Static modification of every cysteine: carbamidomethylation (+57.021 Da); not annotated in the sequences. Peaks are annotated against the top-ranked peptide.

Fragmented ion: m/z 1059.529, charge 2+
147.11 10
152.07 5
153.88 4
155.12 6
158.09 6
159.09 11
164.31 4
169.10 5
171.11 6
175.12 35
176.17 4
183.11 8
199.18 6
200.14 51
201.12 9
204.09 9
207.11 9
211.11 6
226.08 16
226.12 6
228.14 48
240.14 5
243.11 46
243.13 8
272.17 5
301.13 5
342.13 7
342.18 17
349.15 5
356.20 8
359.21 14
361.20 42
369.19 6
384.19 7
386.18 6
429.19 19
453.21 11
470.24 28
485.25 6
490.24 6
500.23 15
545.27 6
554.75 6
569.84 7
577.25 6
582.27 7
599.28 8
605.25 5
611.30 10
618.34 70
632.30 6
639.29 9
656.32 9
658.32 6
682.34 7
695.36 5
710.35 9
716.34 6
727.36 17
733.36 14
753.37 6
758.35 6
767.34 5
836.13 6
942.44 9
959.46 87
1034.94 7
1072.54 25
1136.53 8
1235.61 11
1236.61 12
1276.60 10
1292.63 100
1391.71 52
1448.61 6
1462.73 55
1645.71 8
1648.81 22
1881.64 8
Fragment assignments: 175.12 -> y(1) | 361.20 -> y(2) | 490.24 -> y(3) | 618.34 -> y(4) | 733.36 -> y(5) | 959.46 -> y(7) | 1072.54 -> y(8) | 1235.61 -> y(9) | 1292.63 -> y(10) | 1391.71 -> y(11) | 1462.73 -> y(12) | 1648.81 -> y(13) | 228.14 -> b(2) | 342.18 -> b(3) | 470.24 -> b(4) | 656.32 -> b(5) | 727.36 -> b(6) | 158.09 -> y(1)-17 | 716.34 -> y(5)-17 | 942.44 -> y(7)-17 | 211.11 -> b(2)-17 | 453.21 -> b(4)-17 | 639.29 -> b(5)-17 | 200.14 -> a(2) | 171.11 -> int AV | 243.11 -> int NQ | 356.20 -> int INQ | 386.18 -> int QWA | 429.19 -> int NQW | 485.25 -> int QWAV | 500.23 -> int NQWA | 159.09 -> imm W | 1236.61 -> y(9) 13C
Rank 1: NINQWAVGYIPEDKEWR
Conf.: 99%
Competing matches: -
Modifications: none; Calculated monoisotopic mass: 2117.0330 Da; Explained intensity: 73%; Cleavages seen: 14 of 16; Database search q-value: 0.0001; Protein match: Nitrite oxidoreductase subunit B (narH, Q1PZD5); Organism: Kuenenia stuttgartiensis; Stretches of unproven order: N1-I2, P11-E12

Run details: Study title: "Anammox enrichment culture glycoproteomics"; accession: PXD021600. The study's record names Candidatus Kuenenia stuttgartensis and Candidatus Brocadia sapporoensis. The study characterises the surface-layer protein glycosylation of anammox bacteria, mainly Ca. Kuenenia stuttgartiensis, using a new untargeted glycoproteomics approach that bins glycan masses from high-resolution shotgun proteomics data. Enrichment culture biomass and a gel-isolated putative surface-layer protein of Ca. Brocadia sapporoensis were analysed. Recorded for this sample: material: enrichment culture biomass. The enzyme used for digestion was trypsin. Instrument used: Q Exactive. Fragmentation used: HCD.